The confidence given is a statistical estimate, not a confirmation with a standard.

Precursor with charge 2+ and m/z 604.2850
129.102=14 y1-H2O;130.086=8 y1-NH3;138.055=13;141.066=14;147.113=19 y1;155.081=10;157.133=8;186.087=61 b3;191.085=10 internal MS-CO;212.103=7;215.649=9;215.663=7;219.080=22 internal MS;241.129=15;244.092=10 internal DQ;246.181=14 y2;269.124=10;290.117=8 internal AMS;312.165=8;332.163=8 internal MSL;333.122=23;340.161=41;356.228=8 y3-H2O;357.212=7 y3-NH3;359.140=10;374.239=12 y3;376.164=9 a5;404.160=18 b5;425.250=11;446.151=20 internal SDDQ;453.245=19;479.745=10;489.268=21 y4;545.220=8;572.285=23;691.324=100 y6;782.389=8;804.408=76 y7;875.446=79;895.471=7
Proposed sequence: GGAMSLSDDQVK
Confidence in the match: confident
Runners-up: -
Theoretical neutral mass: 1206.5551 Da; Matched intensity: 57%; Bonds covered: 7 of 11; Residues whose order the peaks leave open: G1-A3, M4-S5, S7-D8

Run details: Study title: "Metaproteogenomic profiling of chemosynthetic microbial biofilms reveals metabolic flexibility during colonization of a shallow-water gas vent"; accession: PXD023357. Metaproteogenomic study of filamentous chemosynthetic microbial biofilms at a shallow-water CO2/H2S gas vent, comparing a young biofilm (grown 4 days on glass slides) with an established filament community on rocks. One sample of each stage was analysed by label-free metaproteomics, with metagenomes used for protein identification. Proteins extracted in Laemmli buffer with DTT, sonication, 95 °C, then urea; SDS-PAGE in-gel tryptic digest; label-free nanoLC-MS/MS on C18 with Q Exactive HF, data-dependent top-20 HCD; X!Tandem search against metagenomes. Conditions of this sample: organism: microbial mat metagenome (Epsilon- and Gammaproteobacteria); material: filamentous microbial biofilm; setting: shallow-water marine gas vent, about 3 m depth; extract: total protein, Laemmli buffer and urea, in-gel trypsin digest; method: label-free nanoLC-MS/MS, C18, Q Exactive HF, data-dependent acquisition. Digestion was done with trypsin.